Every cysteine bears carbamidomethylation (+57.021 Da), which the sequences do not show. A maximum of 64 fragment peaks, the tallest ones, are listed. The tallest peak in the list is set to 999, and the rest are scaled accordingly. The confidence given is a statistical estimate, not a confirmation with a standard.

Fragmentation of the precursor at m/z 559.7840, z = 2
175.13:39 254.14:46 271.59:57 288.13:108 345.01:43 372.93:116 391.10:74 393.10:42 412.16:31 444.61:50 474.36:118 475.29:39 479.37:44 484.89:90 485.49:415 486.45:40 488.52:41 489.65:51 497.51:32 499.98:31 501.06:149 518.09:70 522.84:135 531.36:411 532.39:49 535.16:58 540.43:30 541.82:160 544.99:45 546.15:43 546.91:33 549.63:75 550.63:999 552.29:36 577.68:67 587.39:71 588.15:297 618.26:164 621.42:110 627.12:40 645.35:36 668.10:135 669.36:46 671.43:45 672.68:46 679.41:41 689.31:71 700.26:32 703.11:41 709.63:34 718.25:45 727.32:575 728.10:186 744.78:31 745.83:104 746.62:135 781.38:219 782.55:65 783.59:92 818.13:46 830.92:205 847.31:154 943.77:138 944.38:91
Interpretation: [Acetyl]-ASATGASGWLR (prob. 0.99)
Modified residues: acetylation on the N-terminus; Molecular formula: C48H75N15O16; Monoisotopic mass: 1117.5516 Da; Explained intensity: 42%; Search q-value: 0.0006; Observed mass: 1117.553 Da
Assignments: 175.13 y1; 288.13 y2; 474.36 y3; 531.36 y4; 618.26 y5; 689.31 y6; 847.31 y8; 372.93 b4; 501.06 b6; 588.15 b7; 645.35 b8; 944.38 b10; 671.43 y6-H2O; 254.14 b3-H2O; 412.16 b5-H2O; 627.12 b8-H2O; 550.63 precursor-H2O^2+; 475.29 y3 isotope; 532.39 y4 isotope

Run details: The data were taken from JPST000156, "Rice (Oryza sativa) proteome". The sample comes from Oryza sativa. Shotgun proteogenomics of undifferentiated cultured rice cells to build a proteome database that maps peptides to the rice genome and finds novel gene features. Tryptic digests were analysed unfractionated or after strong cation exchange or isoelectric focusing fractionation. Experimental condition: material: undifferentiated cultured cells; extract: tryptic digest; fraction: IEF fraction 4. Protein digestion was performed with trypsin. The experiment used LTQ Orbitrap as its mass spectrometer. Fragment masses are of low resolution, good to about 0.5 m/z.